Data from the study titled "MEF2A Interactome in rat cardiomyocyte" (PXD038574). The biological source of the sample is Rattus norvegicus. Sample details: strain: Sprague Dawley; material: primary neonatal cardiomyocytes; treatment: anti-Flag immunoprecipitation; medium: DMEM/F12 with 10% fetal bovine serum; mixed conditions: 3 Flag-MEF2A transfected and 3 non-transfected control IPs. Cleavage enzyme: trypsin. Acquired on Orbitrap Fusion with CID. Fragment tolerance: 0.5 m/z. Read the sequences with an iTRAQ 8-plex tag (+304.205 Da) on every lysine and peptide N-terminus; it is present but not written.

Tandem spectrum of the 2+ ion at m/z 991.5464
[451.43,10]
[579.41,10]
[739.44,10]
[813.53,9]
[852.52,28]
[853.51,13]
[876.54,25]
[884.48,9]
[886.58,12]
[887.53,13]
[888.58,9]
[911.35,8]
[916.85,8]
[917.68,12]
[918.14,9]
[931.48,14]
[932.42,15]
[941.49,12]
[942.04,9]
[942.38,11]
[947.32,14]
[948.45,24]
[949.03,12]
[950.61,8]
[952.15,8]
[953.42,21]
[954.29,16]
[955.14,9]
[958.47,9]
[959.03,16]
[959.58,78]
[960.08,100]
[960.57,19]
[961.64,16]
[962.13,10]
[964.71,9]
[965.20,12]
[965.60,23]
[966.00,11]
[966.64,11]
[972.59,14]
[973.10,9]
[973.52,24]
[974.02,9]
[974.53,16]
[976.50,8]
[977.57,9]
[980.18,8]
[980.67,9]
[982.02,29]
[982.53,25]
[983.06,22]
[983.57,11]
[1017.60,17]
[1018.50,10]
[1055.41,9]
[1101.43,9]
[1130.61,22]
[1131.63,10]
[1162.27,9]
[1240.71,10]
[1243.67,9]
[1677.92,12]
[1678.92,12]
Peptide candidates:
- YSALILGM(ox)AYGAK (99%)
Calculated monoisotopic mass: 1981.1168 Da
Share of listed intensity explained: 21%
From protein: ATP synthase F(0) complex subunit e, mitochondrial (Atp5me, P29419)
Location: 16-28
Species: Rattus norvegicus
Fragment annotation:
[451.43,10] = y1
[579.41,10] = y3
[739.44,10] = b4
[813.53,9] = y5
[852.52,28] = b5
[853.51,13] = b5+i
[876.54,25] = n/a
[884.48,9] = n/a
[886.58,12] = n/a
[887.53,13] = n/a
[888.58,9] = n/a
[911.35,8] = n/a
[916.85,8] = n/a
[917.68,12] = n/a
[918.14,9] = n/a
[931.48,14] = n/a
[932.42,15] = n/a
[941.49,12] = n/a
[942.04,9] = n/a
[942.38,11] = n/a
[947.32,14] = n/a
[948.45,24] = n/a
[949.03,12] = n/a
[950.61,8] = n/a
[952.15,8] = n/a
[953.42,21] = n/a
[954.29,16] = n/a
[955.14,9] = n/a
[958.47,9] = n/a
[959.03,16] = n/a
[959.58,78] = n/a
[960.08,100] = n/a
[960.57,19] = n/a
[961.64,16] = n/a
[962.13,10] = n/a
[964.71,9] = n/a
[965.20,12] = n/a
[965.60,23] = b6
[966.00,11] = n/a
[966.64,11] = n/a
[972.59,14] = n/a
[973.10,9] = n/a
[973.52,24] = n/a
[974.02,9] = n/a
[974.53,16] = n/a
[976.50,8] = n/a
[977.57,9] = n/a
[980.18,8] = n/a
[980.67,9] = n/a
[982.02,29] = n/a
[982.53,25] = p-H2O²⁺
[983.06,22] = n/a
[983.57,11] = n/a
[1017.60,17] = y7
[1018.50,10] = y7+i
[1055.41,9] = n/a
[1101.43,9] = n/a
[1130.61,22] = y8
[1131.63,10] = y8+i
[1162.27,9] = n/a
[1240.71,10] = b9
[1243.67,9] = y9
[1677.92,12] = n/a
[1678.92,12] = n/a